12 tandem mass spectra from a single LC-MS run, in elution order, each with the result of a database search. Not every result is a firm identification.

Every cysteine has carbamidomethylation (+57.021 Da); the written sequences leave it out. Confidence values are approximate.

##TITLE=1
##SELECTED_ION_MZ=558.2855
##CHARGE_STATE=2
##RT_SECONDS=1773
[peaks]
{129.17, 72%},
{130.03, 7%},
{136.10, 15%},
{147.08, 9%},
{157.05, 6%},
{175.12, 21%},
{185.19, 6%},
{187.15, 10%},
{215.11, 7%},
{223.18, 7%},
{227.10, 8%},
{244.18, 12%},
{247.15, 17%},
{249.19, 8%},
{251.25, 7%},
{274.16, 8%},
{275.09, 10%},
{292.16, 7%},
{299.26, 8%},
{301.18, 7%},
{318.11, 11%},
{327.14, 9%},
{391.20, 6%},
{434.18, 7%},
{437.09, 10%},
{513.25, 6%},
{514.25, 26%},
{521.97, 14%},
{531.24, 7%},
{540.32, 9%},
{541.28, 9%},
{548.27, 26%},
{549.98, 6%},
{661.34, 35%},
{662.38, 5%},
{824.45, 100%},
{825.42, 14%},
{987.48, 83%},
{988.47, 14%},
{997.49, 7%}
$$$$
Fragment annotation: 175.12 (y(1)), 434.18 (y(3)), 548.27 (y(4)), 661.34 (y(5)), 824.45 (y(6)), 987.48 (y(7)), 292.16 (b(2)), 391.20 (b(6)++), 157.05 (y(1)-H2O), 318.11 (y(2)-NH3), 531.24 (y(4)-NH3), 274.16 (b(2)-H2O), 437.09 (b(3)-H2O), 540.32 (a(4)), 275.09 (b(2)-NH3 or y(4)++), 136.10 (immonium Y), 662.38 (y(5) 13C), 825.42 (y(6) 13C), 988.47 (y(7) 13C)
Sequence: KYYINVCR (very strong)
Precursor error: -2.6 ppm; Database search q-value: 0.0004

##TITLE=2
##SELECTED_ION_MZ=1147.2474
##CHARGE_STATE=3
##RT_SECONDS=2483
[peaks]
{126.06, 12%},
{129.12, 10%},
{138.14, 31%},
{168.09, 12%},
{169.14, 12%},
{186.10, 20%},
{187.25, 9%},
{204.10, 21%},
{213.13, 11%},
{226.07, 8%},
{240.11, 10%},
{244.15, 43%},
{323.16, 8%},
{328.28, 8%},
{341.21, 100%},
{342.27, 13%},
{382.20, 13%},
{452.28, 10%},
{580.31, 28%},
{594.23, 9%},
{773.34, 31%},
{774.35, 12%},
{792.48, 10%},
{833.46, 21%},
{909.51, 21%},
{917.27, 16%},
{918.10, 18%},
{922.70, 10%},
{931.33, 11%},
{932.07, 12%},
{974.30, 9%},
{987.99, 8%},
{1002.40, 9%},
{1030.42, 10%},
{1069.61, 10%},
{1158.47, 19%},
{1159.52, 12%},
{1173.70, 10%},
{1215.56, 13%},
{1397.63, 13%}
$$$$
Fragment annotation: 244.15 (y(2)), 341.21 (y(3)), 580.31 (y(6)), 792.48 (y(8)), 1173.70 (y(12)), 773.34 (b(7)), 917.27 (b(9)), 1030.42 (b(10)), 1158.47 (b(11)), 1215.56 (b(12)), 931.33 (b(18)++), 987.99 (b(19)++), 1069.61 (b(20)++), 129.12 (y(1)-H2O), 226.07 (y(2)-H2O), 323.16 (y(3)-H2O), 240.11 (b(3)-H2O), 1159.52 (b(11) 13C)
Sequence: GSIDREDGSLQGPIGNQHIYQPVGKPDPAAPPK with an M+1 precursor (strong)
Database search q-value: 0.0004

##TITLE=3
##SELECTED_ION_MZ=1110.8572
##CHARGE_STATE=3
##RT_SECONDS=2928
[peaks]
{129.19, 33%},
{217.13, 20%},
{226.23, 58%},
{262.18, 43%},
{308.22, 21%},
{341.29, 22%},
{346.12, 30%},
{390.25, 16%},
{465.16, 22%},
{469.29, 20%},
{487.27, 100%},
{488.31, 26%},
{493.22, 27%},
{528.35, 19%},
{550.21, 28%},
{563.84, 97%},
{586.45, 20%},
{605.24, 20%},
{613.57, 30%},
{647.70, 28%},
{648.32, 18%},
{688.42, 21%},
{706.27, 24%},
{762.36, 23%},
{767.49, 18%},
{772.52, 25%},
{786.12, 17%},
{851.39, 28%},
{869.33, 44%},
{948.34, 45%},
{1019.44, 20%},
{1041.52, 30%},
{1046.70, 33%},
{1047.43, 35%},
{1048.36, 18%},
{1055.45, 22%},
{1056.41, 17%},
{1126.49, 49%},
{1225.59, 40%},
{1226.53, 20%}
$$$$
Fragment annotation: 262.18 (y(2)), 390.25 (y(3)), 487.27 (y(4)), 586.45 (y(5)), 772.52 (y(7)), 493.22 (y(9)++), 1041.52 (y(10)), 767.49 (y(15)++), 308.22 (b(3)), 605.24 (b(5)), 706.27 (b(6)), 869.33 (b(7)), 1055.45 (b(8)), 528.35 (b(8)++), 1126.49 (b(9)), 563.84 (b(9)++), 1225.59 (b(10)), 613.57 (b(10)++), 786.12 (b(13)++), 948.34 (b(26)+++), 129.19 (y(1)-H2O), 469.29 (y(4)-H2O), 851.39 (b(7)-H2O), 488.31 (y(4) 13C), 1056.41 (b(8) 13C), 1226.53 (b(10) 13C)
Sequence: LGHCHTYWAVSEELLPNSGHGPDGEVPKDK with an M+1 precursor (very strong)
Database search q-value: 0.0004

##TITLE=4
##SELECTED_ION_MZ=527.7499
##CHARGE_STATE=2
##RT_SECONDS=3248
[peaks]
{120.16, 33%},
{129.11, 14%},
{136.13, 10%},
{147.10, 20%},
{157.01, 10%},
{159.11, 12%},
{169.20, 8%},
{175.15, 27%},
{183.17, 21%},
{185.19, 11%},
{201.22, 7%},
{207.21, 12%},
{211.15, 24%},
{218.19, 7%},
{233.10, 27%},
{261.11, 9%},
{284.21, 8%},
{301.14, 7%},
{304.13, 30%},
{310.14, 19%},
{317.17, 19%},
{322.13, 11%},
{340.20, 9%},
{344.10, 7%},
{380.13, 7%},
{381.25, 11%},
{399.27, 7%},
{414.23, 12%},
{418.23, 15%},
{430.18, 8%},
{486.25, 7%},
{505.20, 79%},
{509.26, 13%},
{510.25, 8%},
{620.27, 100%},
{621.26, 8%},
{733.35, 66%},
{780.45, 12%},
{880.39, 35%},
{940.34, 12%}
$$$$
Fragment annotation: 418.23 (y(3)), 505.20 (y(4)), 620.27 (y(5)), 733.35 (y(6)), 880.39 (y(7)), 322.13 (b(3)), 344.10 (y(2)-NH3), 157.01 (b(2)-H2O), 304.13 (b(3)-H2O), 147.10 (a(2)), 175.15 (y(1) or b(2)), 120.16 (immonium F), 159.11 (immonium W), 621.26 (y(5) 13C)
Sequence: SSFLDSGWR (very strong)
Precursor error: -2.6 ppm; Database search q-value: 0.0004; Cleavage: one end was not made by the enzyme

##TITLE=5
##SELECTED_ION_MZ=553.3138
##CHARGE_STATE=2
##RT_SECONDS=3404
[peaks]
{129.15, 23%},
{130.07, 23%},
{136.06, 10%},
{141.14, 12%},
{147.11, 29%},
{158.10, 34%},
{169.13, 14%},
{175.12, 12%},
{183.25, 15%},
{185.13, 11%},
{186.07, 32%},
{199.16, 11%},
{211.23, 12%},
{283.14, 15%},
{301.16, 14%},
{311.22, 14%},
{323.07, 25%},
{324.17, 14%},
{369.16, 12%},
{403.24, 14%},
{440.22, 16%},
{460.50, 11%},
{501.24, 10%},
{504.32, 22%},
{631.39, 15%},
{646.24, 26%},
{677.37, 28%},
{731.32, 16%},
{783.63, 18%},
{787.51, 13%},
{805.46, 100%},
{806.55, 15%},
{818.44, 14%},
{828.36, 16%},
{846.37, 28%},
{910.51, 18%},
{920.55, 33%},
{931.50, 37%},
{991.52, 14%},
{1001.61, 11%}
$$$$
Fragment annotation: 147.11 (y(1)), 783.63 (y(7)), 920.55 (y(8)), 991.52 (y(9)), 186.07 (b(2)), 323.07 (b(3)), 646.24 (b(6)), 846.37 (b(8)), 129.15 (y(1)-H2O), 169.13 (b(2)-NH3), 403.24 (b(4)-NH3), 828.36 (b(8)-H2O), 158.10 (a(2)), 818.44 (a(8)), 931.50 (a(9))
Sequence: NADPILISLK, carrying a sodium ion in place of a proton (+21.982 Da) at an undetermined site (strong)

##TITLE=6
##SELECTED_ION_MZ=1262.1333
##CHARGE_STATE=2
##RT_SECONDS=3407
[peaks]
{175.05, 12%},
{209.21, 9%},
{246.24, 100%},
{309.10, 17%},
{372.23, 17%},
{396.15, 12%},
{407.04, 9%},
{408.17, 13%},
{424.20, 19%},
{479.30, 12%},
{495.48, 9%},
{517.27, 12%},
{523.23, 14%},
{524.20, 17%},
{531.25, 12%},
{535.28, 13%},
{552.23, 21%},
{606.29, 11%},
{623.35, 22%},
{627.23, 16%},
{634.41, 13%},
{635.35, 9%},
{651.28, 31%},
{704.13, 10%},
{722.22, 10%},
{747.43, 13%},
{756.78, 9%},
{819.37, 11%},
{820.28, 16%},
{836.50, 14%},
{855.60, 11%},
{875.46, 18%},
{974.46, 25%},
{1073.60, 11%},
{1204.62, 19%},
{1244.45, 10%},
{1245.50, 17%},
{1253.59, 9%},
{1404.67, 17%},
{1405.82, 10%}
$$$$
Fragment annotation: 175.05 (y(1)), 246.24 (y(2)), 531.25 (y(5)), 747.43 (y(7)), 875.46 (y(8)), 974.46 (y(9)), 1073.60 (y(10)), 1204.62 (y(11)), 1404.67 (y(13)), 552.23 (b(5)), 651.28 (b(6)), 722.22 (b(7)), 836.50 (b(8)), 535.28 (b(5)-NH3), 634.41 (b(6)-NH3), 819.37 (b(8)-NH3), 524.20 (a(5)), 623.35 (a(6)), 1405.82 (y(13) 13C)
Sequence: KN(+0.98)GNHVANSPVSIMVVQSEIGDAR (moderate); or KNGN(+0.98)HVANSPVSIMVVQSEIGDAR (very weak)
The fragments leave the site open.

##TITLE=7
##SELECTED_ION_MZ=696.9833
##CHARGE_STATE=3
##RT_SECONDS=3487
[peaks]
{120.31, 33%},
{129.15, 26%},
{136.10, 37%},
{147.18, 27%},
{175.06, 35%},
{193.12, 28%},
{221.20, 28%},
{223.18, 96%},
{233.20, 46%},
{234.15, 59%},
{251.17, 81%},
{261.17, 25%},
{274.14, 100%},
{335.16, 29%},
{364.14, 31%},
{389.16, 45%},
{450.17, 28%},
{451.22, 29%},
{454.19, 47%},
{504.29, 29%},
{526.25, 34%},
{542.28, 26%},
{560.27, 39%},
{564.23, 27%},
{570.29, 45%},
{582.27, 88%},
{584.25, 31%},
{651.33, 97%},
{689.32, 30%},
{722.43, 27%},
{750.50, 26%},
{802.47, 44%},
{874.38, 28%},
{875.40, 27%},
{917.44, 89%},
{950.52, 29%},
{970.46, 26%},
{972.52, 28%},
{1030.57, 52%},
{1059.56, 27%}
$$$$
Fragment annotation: none made
Sequence: unassigned

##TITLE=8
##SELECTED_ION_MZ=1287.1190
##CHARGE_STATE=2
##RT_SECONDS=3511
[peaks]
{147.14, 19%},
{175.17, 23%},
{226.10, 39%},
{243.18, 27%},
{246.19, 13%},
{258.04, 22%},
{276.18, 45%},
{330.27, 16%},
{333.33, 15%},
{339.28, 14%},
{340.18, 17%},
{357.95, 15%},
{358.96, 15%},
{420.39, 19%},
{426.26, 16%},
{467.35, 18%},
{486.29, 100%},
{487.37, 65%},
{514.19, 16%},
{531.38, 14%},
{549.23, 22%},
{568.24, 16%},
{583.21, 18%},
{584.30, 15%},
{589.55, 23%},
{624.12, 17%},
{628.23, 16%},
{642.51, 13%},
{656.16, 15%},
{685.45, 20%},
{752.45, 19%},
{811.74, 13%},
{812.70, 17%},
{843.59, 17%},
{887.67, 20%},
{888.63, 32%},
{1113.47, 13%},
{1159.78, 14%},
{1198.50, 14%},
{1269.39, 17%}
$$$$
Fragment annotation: 147.14 (y(1)), 246.19 (y(2)), 333.33 (y(3)), 420.39 (y(4)), 549.23 (y(5)), 243.18 (b(2)), 357.95 (b(3)), 583.21 (b(5)), 531.38 (y(5)-H2O), 340.18 (b(3)-H2O), 330.27 (a(3))
Sequence: IEDPQIQAHWSNINDVYESSVK with an M+1 precursor (strong)
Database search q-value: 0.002

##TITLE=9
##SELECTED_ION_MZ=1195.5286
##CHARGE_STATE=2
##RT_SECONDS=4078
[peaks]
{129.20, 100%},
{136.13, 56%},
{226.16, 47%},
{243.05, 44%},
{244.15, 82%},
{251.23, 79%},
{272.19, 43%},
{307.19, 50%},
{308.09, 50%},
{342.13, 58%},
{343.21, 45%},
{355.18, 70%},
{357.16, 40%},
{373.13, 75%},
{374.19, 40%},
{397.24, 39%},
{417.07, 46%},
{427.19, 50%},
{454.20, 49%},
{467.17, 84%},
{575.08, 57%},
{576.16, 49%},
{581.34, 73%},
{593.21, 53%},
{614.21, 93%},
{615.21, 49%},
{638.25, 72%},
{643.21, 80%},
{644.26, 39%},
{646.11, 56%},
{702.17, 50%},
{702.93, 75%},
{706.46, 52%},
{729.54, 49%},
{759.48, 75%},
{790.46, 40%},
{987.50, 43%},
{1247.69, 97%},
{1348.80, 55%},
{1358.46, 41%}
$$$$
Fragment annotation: 307.19 (y(2)), 467.17 (y(3)), 614.21 (y(4)), 593.21 (b(5)), 706.46 (b(6)), 129.20 (y(1)-H2O), 136.13 (immonium Y), 615.21 (y(4) 13C)
Sequence: GYDKELLNVTPEDWDFCCK with an M+1 precursor (moderate)

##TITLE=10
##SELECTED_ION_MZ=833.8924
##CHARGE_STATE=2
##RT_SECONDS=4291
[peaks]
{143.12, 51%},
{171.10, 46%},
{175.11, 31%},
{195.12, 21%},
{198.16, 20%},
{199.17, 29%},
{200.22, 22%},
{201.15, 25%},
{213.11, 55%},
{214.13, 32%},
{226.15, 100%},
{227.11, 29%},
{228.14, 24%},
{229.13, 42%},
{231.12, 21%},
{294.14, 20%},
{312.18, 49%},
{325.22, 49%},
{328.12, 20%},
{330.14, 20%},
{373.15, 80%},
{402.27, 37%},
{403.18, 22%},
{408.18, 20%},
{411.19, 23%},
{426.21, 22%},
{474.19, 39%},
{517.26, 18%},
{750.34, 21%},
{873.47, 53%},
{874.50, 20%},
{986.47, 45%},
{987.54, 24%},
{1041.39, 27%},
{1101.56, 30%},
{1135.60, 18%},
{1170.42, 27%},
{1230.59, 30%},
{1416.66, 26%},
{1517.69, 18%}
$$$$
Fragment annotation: 373.15 (y(3)), 474.19 (y(4)), 750.34 (y(6)), 1041.39 (y(8)), 1170.42 (y(9)), 171.10 (b(2)), 143.12 (a(2))
Sequence: GIVNLECMFETPEK (strong)
Precursor error: -2.4 ppm; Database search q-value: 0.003; Cleavage: one end was not made by the enzyme

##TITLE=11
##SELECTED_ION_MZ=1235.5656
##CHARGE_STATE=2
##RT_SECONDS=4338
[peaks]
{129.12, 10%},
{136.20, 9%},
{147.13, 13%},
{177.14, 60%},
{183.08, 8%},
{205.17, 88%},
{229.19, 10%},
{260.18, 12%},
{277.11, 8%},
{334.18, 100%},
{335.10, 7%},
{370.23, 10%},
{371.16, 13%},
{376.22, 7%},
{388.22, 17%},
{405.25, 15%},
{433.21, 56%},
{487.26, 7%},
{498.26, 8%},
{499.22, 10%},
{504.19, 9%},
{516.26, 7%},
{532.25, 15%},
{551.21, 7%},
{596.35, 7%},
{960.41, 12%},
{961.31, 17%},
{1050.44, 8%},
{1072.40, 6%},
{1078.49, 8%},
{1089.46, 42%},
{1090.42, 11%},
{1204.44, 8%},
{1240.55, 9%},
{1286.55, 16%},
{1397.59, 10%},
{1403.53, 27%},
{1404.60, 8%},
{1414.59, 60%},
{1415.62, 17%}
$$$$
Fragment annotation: 147.13 (y(1)), 260.18 (y(2)), 388.22 (y(3)), 516.26 (y(4)), 1089.46 (y(8)), 1204.44 (y(9)), 1414.59 (y(11)), 205.17 (b(2)), 334.18 (b(3)), 433.21 (b(4)), 532.25 (b(5)), 129.12 (y(1)-H2O), 370.23 (y(3)-H2O), 371.16 (y(3)-NH3), 498.26 (y(4)-H2O), 499.22 (y(4)-NH3), 1072.40 (y(8)-NH3), 1397.59 (y(11)-NH3), 177.14 (a(2)), 405.25 (a(4)), 504.19 (a(5)), 136.20 (immonium Y), 1090.42 (y(8) 13C), 1415.62 (y(11) 13C)
Sequence: GFEVVYMTEPIDEYCVQQLK plus a sodium ion in place of a proton (+21.982 Da), site not determined (strong)

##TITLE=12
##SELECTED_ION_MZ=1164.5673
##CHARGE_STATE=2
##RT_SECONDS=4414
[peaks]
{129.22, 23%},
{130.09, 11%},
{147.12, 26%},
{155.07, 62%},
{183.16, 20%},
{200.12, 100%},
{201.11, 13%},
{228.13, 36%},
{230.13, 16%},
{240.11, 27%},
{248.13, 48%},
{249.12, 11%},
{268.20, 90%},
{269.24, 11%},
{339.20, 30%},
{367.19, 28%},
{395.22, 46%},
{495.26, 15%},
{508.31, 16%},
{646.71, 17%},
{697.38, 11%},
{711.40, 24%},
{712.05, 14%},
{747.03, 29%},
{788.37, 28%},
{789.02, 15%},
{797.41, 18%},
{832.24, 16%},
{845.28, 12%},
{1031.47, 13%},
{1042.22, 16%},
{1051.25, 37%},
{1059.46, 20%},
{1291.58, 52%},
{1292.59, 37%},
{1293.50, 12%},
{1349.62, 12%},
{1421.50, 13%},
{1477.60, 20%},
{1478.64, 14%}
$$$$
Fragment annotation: 147.12 (y(1)), 248.13 (y(2)), 395.22 (y(3)), 508.31 (y(4)), 1477.60 (y(13)), 1051.25 (y(19)++), 228.13 (b(2)), 495.26 (b(5)), 1059.46 (b(10)), 230.13 (y(2)-H2O), 1042.22 (y(19)-H2O++), 200.12 (a(2)), 1031.47 (a(10)), 1478.64 (y(13) 13C)
Sequence: NLPGLVQEGEPFSEEATLFTK + a sodium ion in place of a proton (+21.982 Da) (site open) (weak)

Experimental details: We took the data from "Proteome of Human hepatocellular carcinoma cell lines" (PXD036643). Sample source (organism): Homo sapiens. Proteomic profiling of nine commonly used hepatocellular carcinoma cell lines, with each cell line's digest fractionated by high-pH reversed-phase chromatography into six fractions and analysed by data-dependent LC-MS/MS. The aim is a proteome overview of the cell lines and a spectral library for DIA quantification. The runs here are the six fractions of one replicate of the HCCLM3 cell line. Conditions of this sample: run type: fraction series; strain: HCCLM3; material: cultured cells; health: hepatocellular carcinoma; medium: DMEM with 10% fetal bovine serum; extract: whole-cell lysate tryptic peptides, high-pH reversed-phase fractionated; fraction: 4. The digest was prepared with trypsin. The peptide ions were fragmented by HCD; the mass spectrometer was Q Exactive HF. Fragments were measured at unit resolution, so match them within 0.5 m/z.